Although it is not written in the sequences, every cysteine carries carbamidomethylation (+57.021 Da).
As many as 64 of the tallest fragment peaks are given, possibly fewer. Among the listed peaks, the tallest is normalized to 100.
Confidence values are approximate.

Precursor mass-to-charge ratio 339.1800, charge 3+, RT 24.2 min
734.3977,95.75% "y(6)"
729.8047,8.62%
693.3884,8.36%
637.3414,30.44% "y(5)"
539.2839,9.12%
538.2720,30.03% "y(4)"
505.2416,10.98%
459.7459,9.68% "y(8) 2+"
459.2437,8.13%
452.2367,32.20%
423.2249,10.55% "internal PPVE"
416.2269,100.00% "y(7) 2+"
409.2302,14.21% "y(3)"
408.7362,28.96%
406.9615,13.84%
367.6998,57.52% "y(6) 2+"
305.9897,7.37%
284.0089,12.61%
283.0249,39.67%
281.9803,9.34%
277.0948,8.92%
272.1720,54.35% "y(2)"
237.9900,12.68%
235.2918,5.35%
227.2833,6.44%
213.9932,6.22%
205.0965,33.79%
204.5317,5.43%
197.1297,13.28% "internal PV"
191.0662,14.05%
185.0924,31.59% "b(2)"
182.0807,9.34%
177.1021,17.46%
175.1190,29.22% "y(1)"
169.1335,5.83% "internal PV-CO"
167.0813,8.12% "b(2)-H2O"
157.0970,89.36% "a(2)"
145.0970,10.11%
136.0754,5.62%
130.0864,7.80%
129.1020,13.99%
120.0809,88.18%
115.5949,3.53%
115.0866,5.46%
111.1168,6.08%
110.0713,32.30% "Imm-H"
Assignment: PSPPVEHPR (90%)
Modifications: none
Mass error: -6.4 ppm
Intensity explained: 58%
Bond coverage: 8 of 8
Order not fixed by the main ion series: none

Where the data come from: The analysed material came from Homo sapiens. These are HCD spectra.